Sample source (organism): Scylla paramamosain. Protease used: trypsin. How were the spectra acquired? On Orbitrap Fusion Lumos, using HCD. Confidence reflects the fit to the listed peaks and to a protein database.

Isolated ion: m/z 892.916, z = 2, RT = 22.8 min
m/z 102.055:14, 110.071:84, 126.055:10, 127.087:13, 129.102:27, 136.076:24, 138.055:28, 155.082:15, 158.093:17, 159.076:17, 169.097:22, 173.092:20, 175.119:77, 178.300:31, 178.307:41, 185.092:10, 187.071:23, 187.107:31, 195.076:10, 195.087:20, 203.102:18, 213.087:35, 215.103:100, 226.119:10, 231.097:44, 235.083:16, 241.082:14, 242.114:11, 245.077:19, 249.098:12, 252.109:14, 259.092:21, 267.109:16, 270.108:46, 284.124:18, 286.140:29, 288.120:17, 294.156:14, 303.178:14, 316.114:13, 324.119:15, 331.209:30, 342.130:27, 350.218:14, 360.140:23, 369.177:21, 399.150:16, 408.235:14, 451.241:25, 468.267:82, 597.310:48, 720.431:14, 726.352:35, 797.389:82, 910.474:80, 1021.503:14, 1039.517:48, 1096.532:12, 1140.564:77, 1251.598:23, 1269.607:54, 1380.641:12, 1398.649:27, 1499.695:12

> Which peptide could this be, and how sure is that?
VDATEETELAEEHGVR
Confidence: 99%

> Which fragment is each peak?
m/z 102.055: immonium E
m/z 110.071: immonium H
m/z 155.082: int. AT-H2O
m/z 158.093: y1-NH3
m/z 159.076: int. DA-CO
m/z 173.092: int. AT
m/z 175.119: y1
m/z 187.071: int. DA
m/z 187.107: a2
m/z 195.087: int. HG
m/z 203.102: int. TE-CO
m/z 213.087: int. TE-H2O
m/z 215.103: b2
m/z 231.097: int. TE
m/z 241.082: int. EE-H2O
m/z 249.098: int. EH-H2O
m/z 259.092: int. EE
m/z 267.109: int. EH
m/z 270.108: int. DAT-H2O
m/z 286.140: b3
m/z 288.120: int. DAT
m/z 294.156: int. HGV
m/z 331.209: y3
m/z 342.130: int. TEE-H2O
m/z 360.140: int. TEE
m/z 369.177: b4-H2O
m/z 451.241: y4-NH3
m/z 468.267: y4
m/z 597.310: y5
m/z 726.352: y6
m/z 797.389: y7
m/z 910.474: y8
m/z 1021.503: y9-H2O
m/z 1039.517: y9
m/z 1140.564: y10
m/z 1251.598: y11-H2O
m/z 1269.607: y11
m/z 1380.641: y12-H2O
m/z 1398.649: y12
m/z 1499.695: y13

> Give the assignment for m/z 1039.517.
The ion observed at m/z 1039.517 is y9. It represents the last 9 residues (ELAEEHGVR), charge 1+.

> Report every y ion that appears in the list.
y1, y3, y4, y5, y6, y7, y8, y9, y10, y11, y12 and y13.